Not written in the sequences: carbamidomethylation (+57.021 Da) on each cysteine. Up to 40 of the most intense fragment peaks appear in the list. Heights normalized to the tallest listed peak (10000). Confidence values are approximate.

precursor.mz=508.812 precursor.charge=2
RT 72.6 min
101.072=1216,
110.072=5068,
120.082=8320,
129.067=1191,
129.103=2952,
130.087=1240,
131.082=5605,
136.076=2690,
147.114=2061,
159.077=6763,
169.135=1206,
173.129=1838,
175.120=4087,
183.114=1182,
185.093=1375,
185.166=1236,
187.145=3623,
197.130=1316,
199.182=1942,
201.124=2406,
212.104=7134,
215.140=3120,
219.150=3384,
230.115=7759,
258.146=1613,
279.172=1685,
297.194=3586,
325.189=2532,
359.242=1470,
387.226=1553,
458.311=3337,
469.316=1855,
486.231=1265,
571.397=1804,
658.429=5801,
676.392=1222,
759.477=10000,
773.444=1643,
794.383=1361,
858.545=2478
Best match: SAVTSLVLAR, probability 99%
Modifications: none
Share of listed intensity explained: 35%
Backbone bonds with an ion: 7 of 9
From protein: Large ribosomal subunit protein uL4 (RPL4B, A0A1D8PFV1)
Peptide ends: one end was not made by the enzyme
Order not fixed by the main ion series: S1-A2, L8-A9
Fragment assignments: 175.120 y1 | 359.242 y3 | 458.311 y4 | 571.397 y5 | 658.429 y6 | 759.477 y7 | 858.545 y8 | 159.077 b2 | 258.146 b3 | 131.082 a2

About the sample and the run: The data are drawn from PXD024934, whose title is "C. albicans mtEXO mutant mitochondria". Sample organism: Candida albicans. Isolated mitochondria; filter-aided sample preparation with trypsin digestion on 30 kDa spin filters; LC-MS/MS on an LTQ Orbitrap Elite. Recorded for this sample: material: isolated mitochondria; extract: FASP trypsin digest. Peptides were generated by digestion with trypsin. Precursors were fragmented using HCD; instrument: LTQ Orbitrap Elite.